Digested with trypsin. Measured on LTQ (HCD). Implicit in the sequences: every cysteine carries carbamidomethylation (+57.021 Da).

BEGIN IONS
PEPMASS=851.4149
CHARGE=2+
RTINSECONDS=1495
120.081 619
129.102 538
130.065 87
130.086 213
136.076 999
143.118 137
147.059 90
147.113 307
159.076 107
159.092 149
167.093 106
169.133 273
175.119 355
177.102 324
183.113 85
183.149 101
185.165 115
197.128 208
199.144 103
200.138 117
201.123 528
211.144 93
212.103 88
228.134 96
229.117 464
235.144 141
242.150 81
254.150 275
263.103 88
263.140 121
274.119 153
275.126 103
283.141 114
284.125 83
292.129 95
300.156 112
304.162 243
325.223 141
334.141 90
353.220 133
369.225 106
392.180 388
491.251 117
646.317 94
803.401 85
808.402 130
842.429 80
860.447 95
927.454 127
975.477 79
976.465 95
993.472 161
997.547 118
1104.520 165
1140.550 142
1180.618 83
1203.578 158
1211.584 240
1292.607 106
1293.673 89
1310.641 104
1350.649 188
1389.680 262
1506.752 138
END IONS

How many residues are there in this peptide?
The peptide has 14 residues.

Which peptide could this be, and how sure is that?
DIYVAFNAHDYFVK
Probability: 99%

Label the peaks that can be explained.
imm F (120.081), y1-H2O (129.102), y1-NH3 (130.086), imm Y (136.076), y1 (147.113), a2 (201.123), b2 (229.117), b3 (392.180), b4 (491.251), y6 (808.402), y8-H2O (975.477), y8-NH3 (976.465), y8 (993.472), y9 (1140.550), y10 (1211.584), y11 (1310.641)

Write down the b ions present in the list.
b2, b3 and b4.

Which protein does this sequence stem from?
Isoamylase 3, chloroplastic (ISA3, Q9M0S5), residues 700 to 713; it is shared, with other genes numbering 4.

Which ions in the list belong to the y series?
y1, y6, y8, y9, y10 and y11.